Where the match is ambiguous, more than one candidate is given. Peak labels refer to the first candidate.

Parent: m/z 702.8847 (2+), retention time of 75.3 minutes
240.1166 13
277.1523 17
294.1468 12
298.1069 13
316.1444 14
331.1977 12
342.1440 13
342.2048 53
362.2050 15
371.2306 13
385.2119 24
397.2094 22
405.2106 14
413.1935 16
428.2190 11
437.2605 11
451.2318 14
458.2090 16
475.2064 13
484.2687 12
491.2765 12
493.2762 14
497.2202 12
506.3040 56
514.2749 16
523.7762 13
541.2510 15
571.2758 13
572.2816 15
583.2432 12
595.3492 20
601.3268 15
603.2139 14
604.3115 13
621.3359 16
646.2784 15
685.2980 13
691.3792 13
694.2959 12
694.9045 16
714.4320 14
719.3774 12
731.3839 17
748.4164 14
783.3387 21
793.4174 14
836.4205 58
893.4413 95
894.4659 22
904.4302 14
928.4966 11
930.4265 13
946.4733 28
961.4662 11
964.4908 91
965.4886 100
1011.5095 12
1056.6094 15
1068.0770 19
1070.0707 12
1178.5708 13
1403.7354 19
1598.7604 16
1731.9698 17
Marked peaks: 506.3040: y4 | 621.3359: y5 | 836.4205: y8 | 893.4413: y9 | 964.4908: y10 | 1178.5708: y12 | 342.2048: b3 | 604.3115: y5-NH3 | 946.4733: y10-H2O | 965.4886: y10 M+1
Proposed sequence: ILDVAGGTGDIAFR
Posterior probability: 90%
Modifications: none; Monoisotopic mass: 1403.7409 Da; Mass error: +9.9 ppm; Bond coverage: 7 of 13; Measured neutral mass: 1403.755 Da

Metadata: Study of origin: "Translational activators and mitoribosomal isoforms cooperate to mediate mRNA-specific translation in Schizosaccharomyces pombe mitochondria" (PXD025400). organism=Schizosaccharomyces pombe 927. Experimental condition: material: mitochondria; extract: anti-cMyc immunoprecipitate. Cleavage enzyme: trypsin. For these measurements the instrument was timsTOF Pro.